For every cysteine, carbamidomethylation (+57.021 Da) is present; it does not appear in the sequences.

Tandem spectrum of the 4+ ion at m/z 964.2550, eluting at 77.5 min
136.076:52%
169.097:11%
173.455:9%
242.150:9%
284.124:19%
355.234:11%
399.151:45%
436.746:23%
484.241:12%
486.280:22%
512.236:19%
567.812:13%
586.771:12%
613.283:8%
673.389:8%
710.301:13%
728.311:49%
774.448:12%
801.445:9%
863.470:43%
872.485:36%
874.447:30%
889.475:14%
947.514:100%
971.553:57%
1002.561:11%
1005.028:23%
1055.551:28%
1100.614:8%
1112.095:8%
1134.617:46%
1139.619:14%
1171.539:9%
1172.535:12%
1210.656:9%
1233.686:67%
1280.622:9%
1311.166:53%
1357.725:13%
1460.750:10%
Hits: {"KGSITSVQAVYVPADDLTDPAPATVFAHLDATTVLNR": "90%"}
Modified residues: none
Formula: C171H273N45O56
Intensity explained: 83%
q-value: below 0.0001
From protein: ATP synthase subunit beta (atpD, A0AA86AK08)
Position in protein: 291-327
Organism: Sulfurospirillum multivorans
Precursor neutral mass: 3852.991 Da
Order taken from the database: K1-V7, P13-D16, P20-A21, P22-V25, A31-R37
Identified fragments:
136.076:52% "imm Y"
169.097:11% "b2-NH3"
173.455:9% "unassigned"
242.150:9% "unassigned"
284.124:19% "internal-PAD"
355.234:11% "unassigned"
399.151:45% "internal-PADD"
436.746:23% "b9++"
484.241:12% "unassigned"
486.280:22% "b10++"
512.236:19% "internal-PADDL"
567.812:13% "b11++"
586.771:12% "unassigned"
613.283:8% "internal-PADDLT"
673.389:8% "b7"
710.301:13% "unassigned"
728.311:49% "unassigned"
774.448:12% "y7"
801.445:9% "b8"
863.470:43% "y16++"
872.485:36% "b9"
874.447:30% "y25+++"
889.475:14% "y8"
947.514:100% "y18++"
971.553:57% "b10"
1002.561:11% "y9"
1005.028:23% "y19++"
1055.551:28% "y20++"
1100.614:8% "unassigned"
1112.095:8% "y21++"
1134.617:46% "b11"
1139.619:14% "y10"
1171.539:9% "unassigned"
1172.535:12% "unassigned"
1210.656:9% "y11"
1233.686:67% "b12"
1280.622:9% "unassigned"
1311.166:53% "y25++"
1357.725:13% "y12"
1460.750:10% "unassigned"

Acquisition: Species listed for the study: Sulfurospirillum multivorans and Sulfurospirillum cavolei NBRC 109482. Sample conditions: material: cells; extract: crude extract, short SDS gel cleanup. Digestion of the proteins employed trypsin. How were the spectra acquired? On Orbitrap Fusion, using HCD.